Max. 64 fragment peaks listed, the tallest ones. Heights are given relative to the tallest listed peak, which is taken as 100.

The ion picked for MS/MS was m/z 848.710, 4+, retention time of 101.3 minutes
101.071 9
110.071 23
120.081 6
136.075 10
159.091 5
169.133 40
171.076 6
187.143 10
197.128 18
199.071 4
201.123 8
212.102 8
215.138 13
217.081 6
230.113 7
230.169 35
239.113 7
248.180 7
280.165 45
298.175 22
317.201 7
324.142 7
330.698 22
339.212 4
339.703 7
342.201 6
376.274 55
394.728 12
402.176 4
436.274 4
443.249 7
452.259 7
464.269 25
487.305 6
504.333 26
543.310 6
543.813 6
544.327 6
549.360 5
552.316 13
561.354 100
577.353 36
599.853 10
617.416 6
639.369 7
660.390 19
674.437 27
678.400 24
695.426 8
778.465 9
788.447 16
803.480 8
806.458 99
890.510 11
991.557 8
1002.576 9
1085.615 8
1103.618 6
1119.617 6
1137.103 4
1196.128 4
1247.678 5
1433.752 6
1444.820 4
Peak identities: 376.274 [y1 +K[TMT6plex]], 504.333 [y2 +Q], 561.354 [y3 +G], 674.437 [y4 +L], 803.480 [y5 +E], 890.510 [y6 +S], 991.557 [y7 +T], 1119.617 [y8 +Q], 1247.678 [y9 +Q], 1433.752 [y10 +W], 317.201 [b1 +[TMT6plex]-S], 464.269 [b2 +F], 577.353 [b3 +L], 678.400 [b4 +T], 806.458 [b5 +Q], 1002.576 [b7 +PV], 1103.618 [b8 +T], 1444.820 [b11 +LLD], 1137.103 [b17++], 487.305 [y2-NH3], 544.327 [y3-NH3], 660.390 [b4-H2O], 788.447 [b5-H2O], 1085.615 [b8-H2O], 436.274 [a2], 549.360 [a3], 778.465 [a5], 169.133 [int. PV-CO], 187.143 [int. LT-CO], 197.128 [int. PV], 199.071 [int. SE-H2O], 201.123 [int. VT], 212.102 [int. TQ-H2O], 215.138 [int. LT], 217.081 [int. SE], 230.113 [int. TQ], 239.113 [int. TH], 280.165 [int. PVT-H2O], 298.175 [int. PVT], 324.142 [int. HW], 342.201 [int. LLD], 402.176 [int. YTH], 443.249 [int. TLLD], 639.369 [int. PVTLLD], 101.071 [imm(Q)], 110.071 [imm(H)], 120.081 [imm(F)], 136.075 [imm(Y)], 159.091 [imm(W)], 230.169 [cleaved tag]
Interpretation: [TMT6plex]-SFLTQPVTLLDIYTHWQQTSELGQK[TMT6plex]
Match probability: 99%
Other candidates: none
Monoisotopic mass: 3390.8229 Da; Share of listed intensity explained: 88%; Backbone bonds with an ion: 18 of 24; Protein match: Treacle protein (Tcof1, O08784); Protein positions: 38-62; Organism: Mus musculus; Order not fixed by the main ion series: P6-V7, L9-D11, I12-H15

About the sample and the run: The analysed material came from Mus musculus. Sample details: material: CD4+ T cell blasts; extract: streptavidin affinity purification; mixed: p110δ-AviTag vs control pull-down, unstimulated vs TCR-stimulated. Protein cleavage by trypsin. Acquisition: HCD on Q Exactive Plus.